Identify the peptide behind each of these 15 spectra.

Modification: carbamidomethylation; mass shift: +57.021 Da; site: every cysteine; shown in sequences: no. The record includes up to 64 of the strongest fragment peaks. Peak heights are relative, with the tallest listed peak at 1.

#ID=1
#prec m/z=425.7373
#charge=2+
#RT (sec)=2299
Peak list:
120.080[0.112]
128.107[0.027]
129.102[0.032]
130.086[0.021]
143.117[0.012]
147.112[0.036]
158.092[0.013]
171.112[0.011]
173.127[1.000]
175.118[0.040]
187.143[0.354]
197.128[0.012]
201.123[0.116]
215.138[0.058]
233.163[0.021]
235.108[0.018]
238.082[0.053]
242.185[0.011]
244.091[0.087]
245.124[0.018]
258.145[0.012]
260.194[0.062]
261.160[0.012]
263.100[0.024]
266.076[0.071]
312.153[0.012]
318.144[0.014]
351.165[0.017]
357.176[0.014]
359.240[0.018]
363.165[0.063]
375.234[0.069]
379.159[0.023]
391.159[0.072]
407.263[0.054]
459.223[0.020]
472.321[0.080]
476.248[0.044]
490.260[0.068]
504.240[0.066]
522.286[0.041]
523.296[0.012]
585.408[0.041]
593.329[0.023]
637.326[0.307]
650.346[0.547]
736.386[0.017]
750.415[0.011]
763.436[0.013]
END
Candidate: SLGADFLK [99%]
Modifications: none
Molecular formula: C39H63N9O12
Bond coverage: 7 of 7
Fragment ions:
120.080,immonium F
129.102,y1-18
130.086,y1-17
143.117,int(LG-28)
147.112,y1
171.112,int(LG)
173.127,a2
201.123,b2
233.163,int(FL-28)
235.108,int(DF-28)
242.185,y2-18
244.091,int(GAD)
258.145,b3
260.194,y2
261.160,int(FL)
263.100,int(DF)
357.176,int(LGAD)
391.159,int(GADF)
407.263,y3
522.286,y4
593.329,y5
650.346,y6
763.436,y7

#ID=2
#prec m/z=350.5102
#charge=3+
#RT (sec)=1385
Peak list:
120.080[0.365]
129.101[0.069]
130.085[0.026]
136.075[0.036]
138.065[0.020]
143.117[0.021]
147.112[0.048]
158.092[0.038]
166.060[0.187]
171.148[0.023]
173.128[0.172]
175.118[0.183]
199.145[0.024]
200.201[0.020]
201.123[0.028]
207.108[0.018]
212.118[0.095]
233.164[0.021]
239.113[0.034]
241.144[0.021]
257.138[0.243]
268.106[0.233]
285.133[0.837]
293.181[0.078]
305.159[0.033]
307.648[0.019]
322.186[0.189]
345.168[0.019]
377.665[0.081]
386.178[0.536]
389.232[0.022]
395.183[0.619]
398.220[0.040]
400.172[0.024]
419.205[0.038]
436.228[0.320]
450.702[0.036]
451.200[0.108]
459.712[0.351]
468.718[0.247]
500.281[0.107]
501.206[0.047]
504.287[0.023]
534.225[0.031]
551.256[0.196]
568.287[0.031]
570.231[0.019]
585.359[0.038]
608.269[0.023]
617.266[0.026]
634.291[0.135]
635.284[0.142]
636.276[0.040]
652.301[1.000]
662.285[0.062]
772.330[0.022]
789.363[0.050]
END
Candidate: LFHTDNFR [99%]
Modifications: none
Molecular formula: C48H68N14O13
Bond coverage: 7 of 7
Fragment ions:
120.080,immonium F
158.092,y1-17
175.118,y1
233.164,a2
239.113,int(HT)
257.138,int(FH-28)
285.133,int(FH)
305.159,y2-17
307.648,b5^2+
322.186,y2
386.178,y6-18^2+
395.183,y6^2+
398.220,b3
419.205,y3-17
436.228,y3
459.712,y7-18^2+
468.718,y7^2+
501.206,int(FHTD)
534.225,y4-17
551.256,y4
634.291,y5-18
652.301,y5
772.330,y6-17
789.363,y6

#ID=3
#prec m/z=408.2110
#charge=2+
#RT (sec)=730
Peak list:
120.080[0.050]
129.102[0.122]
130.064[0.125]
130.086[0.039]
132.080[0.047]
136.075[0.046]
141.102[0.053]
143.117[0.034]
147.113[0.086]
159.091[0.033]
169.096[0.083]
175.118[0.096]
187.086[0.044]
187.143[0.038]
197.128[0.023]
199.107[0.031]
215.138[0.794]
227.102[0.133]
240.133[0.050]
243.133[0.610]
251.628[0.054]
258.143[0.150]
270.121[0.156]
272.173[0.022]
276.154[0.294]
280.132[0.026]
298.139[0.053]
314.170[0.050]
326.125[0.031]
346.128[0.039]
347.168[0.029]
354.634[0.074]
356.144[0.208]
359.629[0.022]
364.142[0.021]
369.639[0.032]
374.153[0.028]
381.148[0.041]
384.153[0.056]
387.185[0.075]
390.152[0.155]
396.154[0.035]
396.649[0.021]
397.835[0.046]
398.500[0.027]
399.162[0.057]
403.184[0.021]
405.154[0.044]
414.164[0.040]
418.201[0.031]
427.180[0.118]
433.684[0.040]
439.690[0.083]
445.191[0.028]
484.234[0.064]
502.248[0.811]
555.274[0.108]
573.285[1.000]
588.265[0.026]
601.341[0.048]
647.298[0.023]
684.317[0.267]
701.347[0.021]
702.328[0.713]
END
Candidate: IEAPEEK [98%]
Modifications: none
Molecular formula: C35H58N8O14
Bond coverage: 5 of 6
Fragment ions:
129.102,y1-18
130.086,y1-17
141.102,int(AP-28)
147.113,y1
169.096,int(AP)
199.107,int(PE-28)
215.138,a2
227.102,int(PE)
243.133,b2
251.628,y4^2+
258.143,y2-18
276.154,y2
298.139,int(EAP)
314.170,b3
356.144,int(PEE)
387.185,y3-18
427.180,int(EAPE)
484.234,y4-18
502.248,y4
555.274,y5-18
573.285,y5
684.317,y6-18
702.328,y6

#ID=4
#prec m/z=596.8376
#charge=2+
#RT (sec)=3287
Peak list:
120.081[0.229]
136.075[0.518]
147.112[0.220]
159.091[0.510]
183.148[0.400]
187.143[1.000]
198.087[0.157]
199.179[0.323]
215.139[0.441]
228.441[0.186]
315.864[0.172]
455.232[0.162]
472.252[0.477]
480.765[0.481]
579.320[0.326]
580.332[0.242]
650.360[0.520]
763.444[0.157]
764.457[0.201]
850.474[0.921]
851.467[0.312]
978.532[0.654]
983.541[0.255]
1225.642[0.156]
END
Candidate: TLQSLASIFGR [99%]
Modifications: none
Molecular formula: C53H89N15O16
Bond coverage: 5 of 10
Fragment ions:
120.081,immonium F
187.143,a2
215.139,b2
480.765,y9-18^2+
579.320,y5
650.360,y6
763.444,y7
850.474,y8
978.532,y9

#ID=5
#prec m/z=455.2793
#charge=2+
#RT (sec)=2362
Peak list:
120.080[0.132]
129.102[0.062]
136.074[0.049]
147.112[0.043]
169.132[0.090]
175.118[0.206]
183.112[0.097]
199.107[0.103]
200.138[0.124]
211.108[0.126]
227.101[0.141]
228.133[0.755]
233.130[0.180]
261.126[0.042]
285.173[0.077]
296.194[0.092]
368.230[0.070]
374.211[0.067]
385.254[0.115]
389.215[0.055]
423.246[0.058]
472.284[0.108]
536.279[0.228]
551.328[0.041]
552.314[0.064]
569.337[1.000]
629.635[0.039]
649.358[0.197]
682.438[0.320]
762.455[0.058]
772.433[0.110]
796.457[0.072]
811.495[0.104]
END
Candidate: LNLPSPIR [99%]
Modifications: none
Molecular formula: C41H72N12O11
Bond coverage: 6 of 7
Fragment ions:
175.118,y1
200.138,a2
211.108,b2-17
228.133,b2
285.173,y5^2+
368.230,y3-17
385.254,y3
472.284,y4
551.328,y5-18
552.314,y5-17
569.337,y5
796.457,y7

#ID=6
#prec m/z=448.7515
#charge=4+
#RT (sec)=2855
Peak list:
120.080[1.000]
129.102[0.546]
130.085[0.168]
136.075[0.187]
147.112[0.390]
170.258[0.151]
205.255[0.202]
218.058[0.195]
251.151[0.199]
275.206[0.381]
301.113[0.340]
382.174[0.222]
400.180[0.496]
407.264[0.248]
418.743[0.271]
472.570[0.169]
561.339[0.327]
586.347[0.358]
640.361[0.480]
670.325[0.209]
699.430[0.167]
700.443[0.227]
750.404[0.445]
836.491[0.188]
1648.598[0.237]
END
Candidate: QGDVLGCLIHLPVDKK [99%]
Modifications: only the fixed ones
Molecular formula: C79H134N22O23S
Bond coverage: 8 of 15
Fragment ions:
129.102,y1-18
130.085,y1-17
147.112,y1
218.058,int(GC)
251.151,int(IH)
275.206,y2
301.113,b3
382.174,b4-18
400.180,b4
418.743,y7^2+
586.347,y5
640.361,y11^2+
699.430,y6
836.491,y7

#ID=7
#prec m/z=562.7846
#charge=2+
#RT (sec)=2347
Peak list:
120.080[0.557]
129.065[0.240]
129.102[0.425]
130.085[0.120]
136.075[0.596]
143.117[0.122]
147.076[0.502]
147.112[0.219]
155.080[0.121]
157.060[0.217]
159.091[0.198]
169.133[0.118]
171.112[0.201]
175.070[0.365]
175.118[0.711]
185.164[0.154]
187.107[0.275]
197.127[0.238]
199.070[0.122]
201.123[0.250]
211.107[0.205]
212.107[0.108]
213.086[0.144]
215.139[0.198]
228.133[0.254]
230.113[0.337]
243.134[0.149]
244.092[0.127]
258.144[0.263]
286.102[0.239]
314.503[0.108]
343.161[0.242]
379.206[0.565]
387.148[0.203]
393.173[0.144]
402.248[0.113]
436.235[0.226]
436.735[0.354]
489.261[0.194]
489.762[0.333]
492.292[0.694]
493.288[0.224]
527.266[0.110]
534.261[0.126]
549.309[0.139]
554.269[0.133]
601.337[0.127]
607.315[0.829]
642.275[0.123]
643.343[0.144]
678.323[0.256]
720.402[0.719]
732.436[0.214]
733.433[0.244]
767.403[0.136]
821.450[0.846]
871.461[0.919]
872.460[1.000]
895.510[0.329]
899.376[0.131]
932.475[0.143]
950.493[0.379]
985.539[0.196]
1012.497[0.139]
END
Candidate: SSETLDIGFR [99%]
Modifications: none
Molecular formula: C48H77N13O18
Bond coverage: 7 of 9
Fragment ions:
120.080,immonium F
147.076,a2
157.060,b2-18
175.070,b2
175.118,y1
286.102,b3-18
379.206,y3
387.148,b4-18
492.292,y4
554.269,p-17^2+
607.315,y5
720.402,y6
821.450,y7
932.475,y8-18
950.493,y8

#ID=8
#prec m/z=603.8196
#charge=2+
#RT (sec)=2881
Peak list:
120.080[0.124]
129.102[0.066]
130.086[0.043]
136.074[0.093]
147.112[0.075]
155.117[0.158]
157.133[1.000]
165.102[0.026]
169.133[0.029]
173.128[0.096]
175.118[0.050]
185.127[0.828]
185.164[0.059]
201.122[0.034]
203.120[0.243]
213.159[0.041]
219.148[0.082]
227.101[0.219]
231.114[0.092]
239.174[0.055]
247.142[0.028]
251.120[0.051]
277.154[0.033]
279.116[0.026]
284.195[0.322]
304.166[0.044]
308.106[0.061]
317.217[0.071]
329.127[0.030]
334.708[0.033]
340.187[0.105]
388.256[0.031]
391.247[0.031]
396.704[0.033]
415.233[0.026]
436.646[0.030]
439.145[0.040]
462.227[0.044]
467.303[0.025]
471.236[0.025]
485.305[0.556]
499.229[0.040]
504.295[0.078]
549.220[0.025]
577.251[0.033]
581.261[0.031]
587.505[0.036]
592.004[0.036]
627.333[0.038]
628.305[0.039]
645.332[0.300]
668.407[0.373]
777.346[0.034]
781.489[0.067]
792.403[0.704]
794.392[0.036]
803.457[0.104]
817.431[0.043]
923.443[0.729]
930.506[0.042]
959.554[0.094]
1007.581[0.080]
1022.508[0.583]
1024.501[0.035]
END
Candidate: AIVMFCPAGLK [99%]
Modifications: only the fixed ones
Molecular formula: C55H91N13O13S2
Bond coverage: 8 of 10
Fragment ions:
120.080,immonium F
129.102,y1-18
130.086,y1-17
147.112,y1
157.133,a2
185.127,b2
185.164,int(IV-28)
203.120,int(VM-28)
213.159,int(IV)
231.114,int(VM)
251.120,int(MF-28)
279.116,int(MF)
284.195,b3
308.106,int(FC)
317.217,y3
329.127,int(CPA)
388.256,y4
396.704,y7^2+
415.233,b4
439.145,int(MFC)
462.227,y8^2+
485.305,y5
628.305,y6-17
645.332,y6
792.403,y7
923.443,y8
1022.508,y9

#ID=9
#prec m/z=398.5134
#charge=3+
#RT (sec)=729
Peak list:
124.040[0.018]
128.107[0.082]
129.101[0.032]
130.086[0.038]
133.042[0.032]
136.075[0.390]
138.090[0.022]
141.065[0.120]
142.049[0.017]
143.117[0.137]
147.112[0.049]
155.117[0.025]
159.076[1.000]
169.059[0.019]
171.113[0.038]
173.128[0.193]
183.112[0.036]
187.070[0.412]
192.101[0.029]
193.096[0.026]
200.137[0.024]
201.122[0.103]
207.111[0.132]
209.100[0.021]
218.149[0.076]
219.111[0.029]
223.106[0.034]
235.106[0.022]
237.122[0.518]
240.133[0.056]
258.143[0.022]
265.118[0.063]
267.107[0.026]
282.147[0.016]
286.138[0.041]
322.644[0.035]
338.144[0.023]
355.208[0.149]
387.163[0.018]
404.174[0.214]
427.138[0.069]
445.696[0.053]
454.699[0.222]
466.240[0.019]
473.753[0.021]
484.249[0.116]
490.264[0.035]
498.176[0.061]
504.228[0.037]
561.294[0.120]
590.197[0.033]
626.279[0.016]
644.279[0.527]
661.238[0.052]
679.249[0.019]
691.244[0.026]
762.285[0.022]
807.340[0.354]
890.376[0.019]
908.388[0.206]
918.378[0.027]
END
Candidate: DAVTYCEHAK [99%]
Modifications: only the fixed ones
Molecular formula: C50H76N14O18S
Bond coverage: 8 of 9
Fragment ions:
129.101,y1-18
130.086,y1-17
133.042,immonium C(cam)
136.075,immonium Y
143.117,int(AV-28)
147.112,y1
159.076,a2
169.059,b2-18
171.113,int(AV)
187.070,b2
200.137,y2-18
201.122,y2-17
209.100,int(HA)
218.149,y2
237.122,int(TY-28)
258.143,a3
265.118,int(TY)
267.107,int(EH)
286.138,b3
322.644,y5^2+
338.144,int(EHA)
355.208,y3
404.174,y6^2+
427.138,int(CEH)
445.696,y7-18^2+
454.699,y7^2+
466.240,y4-18
484.249,y4
498.176,int(CEHA)
504.228,y8^2+
590.197,int(YCEH)
644.279,y5
807.340,y6
890.376,y7-18
908.388,y7

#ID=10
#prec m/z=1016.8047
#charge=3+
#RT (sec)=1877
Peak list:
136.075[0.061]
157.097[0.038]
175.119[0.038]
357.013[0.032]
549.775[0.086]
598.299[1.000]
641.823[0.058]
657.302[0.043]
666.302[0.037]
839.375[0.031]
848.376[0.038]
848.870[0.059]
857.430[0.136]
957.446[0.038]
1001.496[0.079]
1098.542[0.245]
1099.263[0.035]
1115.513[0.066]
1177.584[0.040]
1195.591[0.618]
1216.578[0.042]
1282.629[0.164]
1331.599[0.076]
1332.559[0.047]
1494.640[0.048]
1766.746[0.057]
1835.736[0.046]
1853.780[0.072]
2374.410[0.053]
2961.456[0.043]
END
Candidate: KPVESAEESSATDYNSASPPGSPDEEVLR [90%]
Modifications: none
Molecular formula: C127H198N34O53
Bond coverage: 12 of 28
Fragment ions:
136.075,immonium Y
175.119,y1
549.775,y10^2+
598.299,y11^2+
641.823,y12^2+
657.302,b13-18^2+
666.302,b13^2+
839.375,b16-18^2+
848.376,b16^2+
848.870,b16^2+ iso1
857.430,y7
957.446,b9
1001.496,y9
1098.542,y10
1115.513,b11
1177.584,y11-18
1195.591,y11
1216.578,b12
1282.629,y12
1331.599,b13
1494.640,b14
1766.746,b17
1853.780,b18

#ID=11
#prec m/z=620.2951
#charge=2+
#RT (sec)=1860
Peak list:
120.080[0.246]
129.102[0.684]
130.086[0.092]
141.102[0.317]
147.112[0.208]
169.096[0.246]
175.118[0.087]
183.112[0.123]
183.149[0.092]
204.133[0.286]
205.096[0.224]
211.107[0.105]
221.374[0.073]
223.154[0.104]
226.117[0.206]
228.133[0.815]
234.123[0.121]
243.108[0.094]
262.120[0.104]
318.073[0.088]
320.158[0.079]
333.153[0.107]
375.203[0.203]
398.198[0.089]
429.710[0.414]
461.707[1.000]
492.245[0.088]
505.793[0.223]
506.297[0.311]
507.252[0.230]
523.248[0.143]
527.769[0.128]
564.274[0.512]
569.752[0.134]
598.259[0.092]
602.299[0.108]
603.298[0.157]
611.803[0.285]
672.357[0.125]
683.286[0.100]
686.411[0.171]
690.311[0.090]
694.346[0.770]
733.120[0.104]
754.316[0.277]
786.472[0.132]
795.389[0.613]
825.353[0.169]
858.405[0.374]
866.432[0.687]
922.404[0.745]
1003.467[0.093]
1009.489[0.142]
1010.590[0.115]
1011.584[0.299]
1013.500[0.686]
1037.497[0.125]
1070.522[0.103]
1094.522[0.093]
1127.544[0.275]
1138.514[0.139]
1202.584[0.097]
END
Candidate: FGIPAACTGAM[Oxidation]K [99%]
Modifications: oxidation on M11
Molecular formula: C53H86N14O16S2
Bond coverage: 7 of 11
Fragment ions:
120.080,immonium F
129.102,y1-18
130.086,y1-17
147.112,y1
205.096,b2
429.710,y9-64^2+
461.707,y9^2+
523.248,y5
683.286,y6
754.316,y7
825.353,y8
858.405,y9-64
922.404,y9

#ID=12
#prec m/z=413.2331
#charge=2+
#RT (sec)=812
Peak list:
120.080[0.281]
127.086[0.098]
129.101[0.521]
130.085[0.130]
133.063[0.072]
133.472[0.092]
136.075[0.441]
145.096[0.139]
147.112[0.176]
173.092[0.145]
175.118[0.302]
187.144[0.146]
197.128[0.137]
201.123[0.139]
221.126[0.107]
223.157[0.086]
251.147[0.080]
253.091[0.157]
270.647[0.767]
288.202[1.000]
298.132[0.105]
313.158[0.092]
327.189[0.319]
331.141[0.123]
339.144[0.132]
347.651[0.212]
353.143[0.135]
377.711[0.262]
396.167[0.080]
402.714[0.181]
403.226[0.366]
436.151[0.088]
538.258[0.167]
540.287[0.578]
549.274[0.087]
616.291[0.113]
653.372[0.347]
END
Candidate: ATLHDIR [99%]
Modifications: none
Molecular formula: C35H60N12O11
Bond coverage: 6 of 6
Fragment ions:
145.096,a2
173.092,b2
175.118,y1
251.147,int(LH)
253.091,int(HD)
270.647,y4^2+
288.202,y2
327.189,y5^2+
377.711,y6^2+
403.226,y3
538.258,b5
540.287,y4
653.372,y5

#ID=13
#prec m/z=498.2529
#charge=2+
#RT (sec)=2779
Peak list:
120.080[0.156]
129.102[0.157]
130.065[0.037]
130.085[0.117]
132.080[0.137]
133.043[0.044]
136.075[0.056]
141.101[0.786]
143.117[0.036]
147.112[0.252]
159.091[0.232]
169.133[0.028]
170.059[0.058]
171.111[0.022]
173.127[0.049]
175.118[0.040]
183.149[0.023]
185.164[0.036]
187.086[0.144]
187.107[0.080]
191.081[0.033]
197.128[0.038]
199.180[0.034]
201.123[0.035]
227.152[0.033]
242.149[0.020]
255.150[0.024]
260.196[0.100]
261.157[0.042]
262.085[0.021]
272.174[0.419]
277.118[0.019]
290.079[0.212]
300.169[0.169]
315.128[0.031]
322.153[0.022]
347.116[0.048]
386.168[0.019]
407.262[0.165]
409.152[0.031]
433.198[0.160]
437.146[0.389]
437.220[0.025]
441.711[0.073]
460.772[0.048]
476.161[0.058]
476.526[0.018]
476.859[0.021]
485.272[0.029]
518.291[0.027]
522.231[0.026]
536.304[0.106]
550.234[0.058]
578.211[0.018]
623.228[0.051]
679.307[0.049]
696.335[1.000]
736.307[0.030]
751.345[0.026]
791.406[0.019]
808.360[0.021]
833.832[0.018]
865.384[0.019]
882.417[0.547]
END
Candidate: LWCEFLK [99%]
Modifications: only the fixed ones
Molecular formula: C48H70N10O11S
Bond coverage: 6 of 6
Fragment ions:
120.080,immonium F
129.102,y1-18
130.085,y1-17
133.043,immonium C(cam)
147.112,y1
159.091,immonium W
260.196,y2
261.157,int(FL)
262.085,int(CE-28)
272.174,a2
277.118,int(EF)
290.079,int(CE)
300.169,b2
347.116,int(WC)
407.262,y3
433.198,y6-17^2+
437.146,int(CEF)
441.711,y6^2+
476.161,int(WCE)
518.291,y4-18
536.304,y4
550.234,int(CEFL)
623.228,int(WCEF)
679.307,y5-17
696.335,y5
736.307,b5
865.384,y6-17
882.417,y6

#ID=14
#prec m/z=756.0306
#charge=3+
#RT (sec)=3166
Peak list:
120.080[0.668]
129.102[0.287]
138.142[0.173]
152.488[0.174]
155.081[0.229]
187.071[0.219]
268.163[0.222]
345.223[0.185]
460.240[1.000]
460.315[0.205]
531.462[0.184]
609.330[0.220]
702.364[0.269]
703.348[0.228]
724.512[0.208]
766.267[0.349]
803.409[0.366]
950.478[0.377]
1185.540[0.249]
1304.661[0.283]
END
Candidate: ADGSFCQPVSPGLFTIEPTDK [90%]
Modifications: only the fixed ones
Molecular formula: C100H152N24O34S
Bond coverage: 8 of 20
Fragment ions:
120.080,immonium F
129.102,y1-18
155.081,int(PG)
187.071,b2
268.163,int(PGL)
460.240,y4
609.330,y11^2+
702.364,y6
766.267,b7
803.409,y7
950.478,y8
1304.661,y12

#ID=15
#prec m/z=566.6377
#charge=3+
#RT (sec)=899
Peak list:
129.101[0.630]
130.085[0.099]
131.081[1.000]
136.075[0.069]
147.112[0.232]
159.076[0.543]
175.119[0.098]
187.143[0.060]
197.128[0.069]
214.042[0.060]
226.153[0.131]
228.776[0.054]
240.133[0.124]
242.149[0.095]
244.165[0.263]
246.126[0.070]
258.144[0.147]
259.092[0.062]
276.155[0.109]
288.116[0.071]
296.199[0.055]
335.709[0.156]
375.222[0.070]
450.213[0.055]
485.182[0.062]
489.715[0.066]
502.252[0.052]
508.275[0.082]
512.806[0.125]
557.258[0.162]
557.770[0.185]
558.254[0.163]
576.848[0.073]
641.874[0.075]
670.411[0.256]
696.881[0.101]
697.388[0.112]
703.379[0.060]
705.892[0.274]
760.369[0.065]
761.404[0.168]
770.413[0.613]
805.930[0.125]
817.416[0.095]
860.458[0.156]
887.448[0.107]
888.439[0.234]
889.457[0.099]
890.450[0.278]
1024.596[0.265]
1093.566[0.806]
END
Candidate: SAEEEKPKEPVVVEK [99%]
Modifications: none
Molecular formula: C74H124N18O27
Bond coverage: 9 of 14
Fragment ions:
129.101,y1-18
130.085,y1-17
131.081,a2
147.112,y1
159.076,b2
197.128,int(PV)
226.153,int(KP)
258.144,y2-18
259.092,int(EE)
276.155,y2
288.116,b3
335.709,y6^2+
375.222,y3
512.806,y9^2+
576.848,y10^2+
670.411,y6
696.881,y12-18^2+
697.388,y12-18^2+ iso1
705.892,y12^2+
761.404,y13-18^2+
770.413,y13^2+
805.930,y14^2+
1024.596,y9

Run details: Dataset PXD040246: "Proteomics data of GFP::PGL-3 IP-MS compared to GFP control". Sampled organism(s): Caenorhabditis elegans. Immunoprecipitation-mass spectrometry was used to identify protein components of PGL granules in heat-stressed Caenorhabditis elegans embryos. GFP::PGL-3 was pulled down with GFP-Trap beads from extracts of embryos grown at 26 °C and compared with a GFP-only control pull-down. Sample conditions: material: embryos; treatment: heat stress (26 °C); extract: GFP-Trap immunoprecipitation. enzyme=trypsin. How were the spectra acquired? On Orbitrap Exploris 480, using HCD.